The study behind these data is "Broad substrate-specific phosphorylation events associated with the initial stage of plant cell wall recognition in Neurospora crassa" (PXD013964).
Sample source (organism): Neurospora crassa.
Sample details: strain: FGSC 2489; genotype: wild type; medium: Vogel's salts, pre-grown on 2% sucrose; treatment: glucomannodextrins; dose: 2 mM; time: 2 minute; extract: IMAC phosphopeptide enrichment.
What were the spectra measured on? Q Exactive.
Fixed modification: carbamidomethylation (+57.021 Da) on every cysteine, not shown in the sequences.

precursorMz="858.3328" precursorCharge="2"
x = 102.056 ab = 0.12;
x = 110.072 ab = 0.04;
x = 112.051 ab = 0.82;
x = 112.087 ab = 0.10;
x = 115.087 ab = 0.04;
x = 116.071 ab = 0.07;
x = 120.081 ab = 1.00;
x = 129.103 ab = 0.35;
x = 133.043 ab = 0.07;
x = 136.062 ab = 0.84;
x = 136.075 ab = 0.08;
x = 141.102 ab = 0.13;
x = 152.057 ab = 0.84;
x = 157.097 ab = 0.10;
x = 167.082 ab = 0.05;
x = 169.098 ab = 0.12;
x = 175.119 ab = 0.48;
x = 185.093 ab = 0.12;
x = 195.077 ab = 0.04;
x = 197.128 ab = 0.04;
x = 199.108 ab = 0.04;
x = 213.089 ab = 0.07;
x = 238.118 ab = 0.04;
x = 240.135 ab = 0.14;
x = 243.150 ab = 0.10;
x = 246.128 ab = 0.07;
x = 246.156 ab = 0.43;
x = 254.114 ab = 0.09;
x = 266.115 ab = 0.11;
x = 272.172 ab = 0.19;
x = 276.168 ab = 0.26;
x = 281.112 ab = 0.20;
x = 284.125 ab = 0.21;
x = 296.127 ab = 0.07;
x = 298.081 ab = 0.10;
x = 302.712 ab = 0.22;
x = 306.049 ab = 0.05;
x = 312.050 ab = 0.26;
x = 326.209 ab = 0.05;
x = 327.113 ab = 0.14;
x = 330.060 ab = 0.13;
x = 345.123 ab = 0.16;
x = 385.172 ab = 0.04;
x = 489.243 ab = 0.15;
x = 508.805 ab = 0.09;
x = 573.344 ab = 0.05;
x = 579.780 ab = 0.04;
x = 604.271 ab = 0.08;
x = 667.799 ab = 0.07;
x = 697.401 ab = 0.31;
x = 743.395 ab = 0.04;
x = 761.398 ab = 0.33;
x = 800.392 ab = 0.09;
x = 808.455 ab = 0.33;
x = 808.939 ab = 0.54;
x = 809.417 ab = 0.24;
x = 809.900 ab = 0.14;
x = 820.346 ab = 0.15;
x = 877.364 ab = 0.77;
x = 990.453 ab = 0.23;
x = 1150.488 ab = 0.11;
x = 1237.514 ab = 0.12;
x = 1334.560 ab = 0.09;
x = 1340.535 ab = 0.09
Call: S[Phospho]VDPSCIGSEDQDAR
Match probability: 99%
Mods: phosphorylation on S1; Elemental formula: C63H103N20O32PS; Calculated monoisotopic mass: 1714.6506 Da; Precursor error: +0.3 ppm; Matched intensity: 28%; Neutral mass: 1714.651 Da; Residues whose order the peaks leave open: S1-D3, S9-E10, Q12-D13
Fragment assignments: y8 at 877.364 | y1 at 175.119 | y2 at 246.156 | y9 at 990.453 | b3-H3PO4 at 284.125 | internal PSC at 345.123 | y4 at 489.243 | y7 at 820.346 | internal PSC-H2O at 327.113 | Imm-E at 102.056 | y11 at 1237.514 | b2-H3PO4 at 169.098 | y10 at 1150.488 | Imm-R-NH3 at 112.087 | y12 at 1334.560 | y5 at 604.271 | Imm-C(cam) at 133.043